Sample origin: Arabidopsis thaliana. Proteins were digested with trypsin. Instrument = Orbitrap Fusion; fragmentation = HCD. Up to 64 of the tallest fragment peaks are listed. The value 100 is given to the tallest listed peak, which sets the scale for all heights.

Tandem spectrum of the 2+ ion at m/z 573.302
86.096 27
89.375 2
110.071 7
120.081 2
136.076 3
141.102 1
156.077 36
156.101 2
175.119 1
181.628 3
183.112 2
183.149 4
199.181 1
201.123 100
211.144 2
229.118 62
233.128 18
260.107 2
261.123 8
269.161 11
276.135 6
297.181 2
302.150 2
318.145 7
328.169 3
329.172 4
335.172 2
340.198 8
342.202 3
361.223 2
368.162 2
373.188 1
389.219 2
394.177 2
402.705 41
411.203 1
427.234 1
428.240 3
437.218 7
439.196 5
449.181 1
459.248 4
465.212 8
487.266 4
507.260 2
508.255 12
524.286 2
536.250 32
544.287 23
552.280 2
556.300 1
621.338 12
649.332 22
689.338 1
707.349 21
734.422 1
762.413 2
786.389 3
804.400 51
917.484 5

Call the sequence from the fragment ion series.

Precursor: m/z 573.302; charge: 2+; neutral mass: 1144.589 Da.

y series, reading in from the C-terminus, initial value water plus a proton (19.018):
y1 156.077: +137.059 = H
y2 269.161: +113.084 = L/I
y3 340.198: +71.037 = A
y4 487.266: +147.068 = F
y5 544.287: +57.021 = G
y6 707.349: +163.062 = Y
y7 804.400: +97.051 = P
y8 917.484: +113.084 = L/I
Delta (MH+ - last y): 228.11 = a gap, perhaps D + L/I, or E + V, or M + P

Beginning at a proton (1.007), read the b ions from the N-terminus:
b2 229.118: +228.111 = a gap, perhaps D + L/I, or E + V, or M + P
b3 342.202: +113.084 = L/I

Combined: [228.111]LPYGFALH. These steps give only the mass of each gap. I and L are not distinguished.

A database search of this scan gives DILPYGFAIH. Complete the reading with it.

228.111 Da is DI, whose residues add up to 228.111.
Its calculated mass is 1144.592 Da, and the precursor gives 1144.589.

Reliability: near certain, 99%
Ions assigned: [(86.096, "Imm-L/I"), (110.071, "Imm-H"), (120.081, "Imm-F"), (136.076, "Imm-Y"), (156.077, "y1"), (183.149, "internal LP-CO"), (201.123, "a2"), (211.144, "internal LP"), (229.118, "b2"), (233.128, "internal PY-CO"), (261.123, "internal PY"), (269.161, "y2"), (276.135, "internal GFA"), (318.145, "internal PYG"), (340.198, "y3"), (342.202, "b3"), (368.162, "internal YGF"), (389.219, "internal GFAI"), (402.705, "y7^2"), (439.196, "internal YGFA"), (459.248, "y8^2"), (465.212, "internal PYGF"), (487.266, "y4"), (536.250, "internal PYGFA"), (544.287, "y5"), (649.332, "internal PYGFAI"), (707.349, "y6"), (804.400, "y7"), (917.484, "y8")]